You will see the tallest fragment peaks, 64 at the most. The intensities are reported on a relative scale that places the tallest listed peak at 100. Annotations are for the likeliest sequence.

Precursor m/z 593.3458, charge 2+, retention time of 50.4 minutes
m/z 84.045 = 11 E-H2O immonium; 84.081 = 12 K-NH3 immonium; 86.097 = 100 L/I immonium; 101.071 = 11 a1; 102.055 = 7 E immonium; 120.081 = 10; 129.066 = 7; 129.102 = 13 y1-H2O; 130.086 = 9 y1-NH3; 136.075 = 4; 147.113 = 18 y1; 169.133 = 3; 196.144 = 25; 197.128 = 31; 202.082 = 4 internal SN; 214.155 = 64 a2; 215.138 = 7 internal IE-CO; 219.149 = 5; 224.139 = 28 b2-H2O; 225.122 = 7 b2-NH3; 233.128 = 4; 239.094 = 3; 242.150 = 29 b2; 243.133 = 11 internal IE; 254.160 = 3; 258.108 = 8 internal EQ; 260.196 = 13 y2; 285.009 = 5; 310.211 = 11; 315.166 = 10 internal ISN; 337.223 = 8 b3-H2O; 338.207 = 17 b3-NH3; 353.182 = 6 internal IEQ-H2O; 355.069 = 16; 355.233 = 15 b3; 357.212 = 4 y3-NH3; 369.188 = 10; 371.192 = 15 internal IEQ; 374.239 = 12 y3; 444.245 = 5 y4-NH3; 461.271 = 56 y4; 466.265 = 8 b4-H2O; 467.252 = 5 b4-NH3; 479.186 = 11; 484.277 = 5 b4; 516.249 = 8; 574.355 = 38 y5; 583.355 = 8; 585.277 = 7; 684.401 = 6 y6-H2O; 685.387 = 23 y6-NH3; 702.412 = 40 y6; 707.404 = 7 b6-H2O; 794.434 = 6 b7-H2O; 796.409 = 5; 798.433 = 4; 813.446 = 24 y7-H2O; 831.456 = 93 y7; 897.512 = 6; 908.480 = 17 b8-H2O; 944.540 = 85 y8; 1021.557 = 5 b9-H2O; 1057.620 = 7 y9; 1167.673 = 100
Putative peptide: QLIEQISNLK (confident, 99%)
Mods: none
Calculated monoisotopic mass: 1184.6765 Da
Cleavages seen: 9 of 9
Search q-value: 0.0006
Protein: Deacetylase sirtuin-type domain-containing protein (GSPATT00035536001, A0C6J0)
Residues: 179-188
Precursor neutral mass: 1184.677 Da

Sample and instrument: Sampled organism(s): Paramecium tetraurelia. The digest was prepared with trypsin. Instrument | timsTOF Pro 2.